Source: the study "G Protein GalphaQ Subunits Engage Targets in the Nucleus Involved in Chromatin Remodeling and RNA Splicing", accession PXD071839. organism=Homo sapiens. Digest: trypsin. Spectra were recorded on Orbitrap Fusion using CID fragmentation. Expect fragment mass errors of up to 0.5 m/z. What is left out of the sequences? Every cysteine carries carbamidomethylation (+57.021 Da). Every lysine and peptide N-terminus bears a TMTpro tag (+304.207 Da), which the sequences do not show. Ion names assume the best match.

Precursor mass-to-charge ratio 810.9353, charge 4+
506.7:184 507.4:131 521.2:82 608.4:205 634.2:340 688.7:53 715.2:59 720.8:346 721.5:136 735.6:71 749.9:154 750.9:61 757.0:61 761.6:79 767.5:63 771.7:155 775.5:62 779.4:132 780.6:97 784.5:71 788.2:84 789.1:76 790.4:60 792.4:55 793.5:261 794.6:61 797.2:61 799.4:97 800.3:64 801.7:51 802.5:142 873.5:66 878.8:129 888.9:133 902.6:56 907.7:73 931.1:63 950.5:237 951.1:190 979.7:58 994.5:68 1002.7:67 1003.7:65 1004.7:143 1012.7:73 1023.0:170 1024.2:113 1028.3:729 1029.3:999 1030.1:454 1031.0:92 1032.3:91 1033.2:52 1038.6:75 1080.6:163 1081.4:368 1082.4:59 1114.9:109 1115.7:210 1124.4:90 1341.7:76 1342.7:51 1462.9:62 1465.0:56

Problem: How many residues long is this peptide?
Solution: It has 17 residues.

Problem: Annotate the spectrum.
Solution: {"1012.7": "y3", "634.2": "y8(3+)", "1032.3": "y9(2+)", "1080.6": "y10(2+)", "720.8": "y10(3+)", "1124.4": "y11(2+)", "749.9": "y11(3+)", "878.8": "y14(3+)", "521.2": "b2", "608.4": "b3", "994.5": "b6", "1341.7": "b9", "1114.9": "b14(2+)", "950.5": "y8(2+) or y16(3+)", "1342.7": "b9 M+1"}

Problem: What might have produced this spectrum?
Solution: SESPCESPYPNEKDKEK, probability 0.99

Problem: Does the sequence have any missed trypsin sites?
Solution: Total missed: 2 (after K13 and K15).